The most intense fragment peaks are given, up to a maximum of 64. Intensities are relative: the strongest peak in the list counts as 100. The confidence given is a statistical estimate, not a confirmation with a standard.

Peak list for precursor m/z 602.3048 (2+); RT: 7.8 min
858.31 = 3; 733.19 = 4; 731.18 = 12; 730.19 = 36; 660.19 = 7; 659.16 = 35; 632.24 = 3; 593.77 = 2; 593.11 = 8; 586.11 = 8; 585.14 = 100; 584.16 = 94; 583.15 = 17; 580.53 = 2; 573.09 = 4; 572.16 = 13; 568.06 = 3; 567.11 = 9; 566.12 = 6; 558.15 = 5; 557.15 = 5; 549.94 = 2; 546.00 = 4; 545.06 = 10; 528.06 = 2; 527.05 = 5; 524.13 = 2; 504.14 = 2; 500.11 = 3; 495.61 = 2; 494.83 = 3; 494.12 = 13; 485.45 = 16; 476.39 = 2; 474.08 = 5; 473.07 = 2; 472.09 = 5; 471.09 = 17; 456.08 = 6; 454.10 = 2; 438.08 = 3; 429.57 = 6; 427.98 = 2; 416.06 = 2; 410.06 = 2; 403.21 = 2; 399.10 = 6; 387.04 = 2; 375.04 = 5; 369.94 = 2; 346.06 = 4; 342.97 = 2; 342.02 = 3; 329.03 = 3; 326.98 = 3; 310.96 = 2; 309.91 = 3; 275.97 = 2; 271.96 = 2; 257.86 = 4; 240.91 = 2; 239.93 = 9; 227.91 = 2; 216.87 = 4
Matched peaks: 471.09 = y4, 572.16 = y5, 659.16 = y6, 730.19 = y7, 858.31 = y8, 429.57 = y8++, 494.12 = y9++, 216.87 = b2, 346.06 = b3, 474.08 = b4, 545.06 = b5, 632.24 = b6, 733.19 = b7, 456.08 = b4-H2O, 527.05 = b5-H2O, 472.09 = y4 M+1, 546.00 = b5 M+1, 573.09 = y5 M+1, 660.19 = y6 M+1, 731.18 = y7 M+1
Likeliest peptide: SEEKASTPAQR (0.99)
Formula: C48H82N16O20
Precursor error: +4.9 ppm
Matched intensity: 35%
Protein's organism: Escherichia coli
Measured neutral mass: 1202.595 Da

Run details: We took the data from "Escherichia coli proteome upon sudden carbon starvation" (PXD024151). Derived from Escherichia coli. The sample: material: cells. Digested with trypsin. Spectra were acquired by CID fragmentation; the instrument was LTQ Orbitrap Elite. Expect fragment mass errors of up to 0.5 m/z.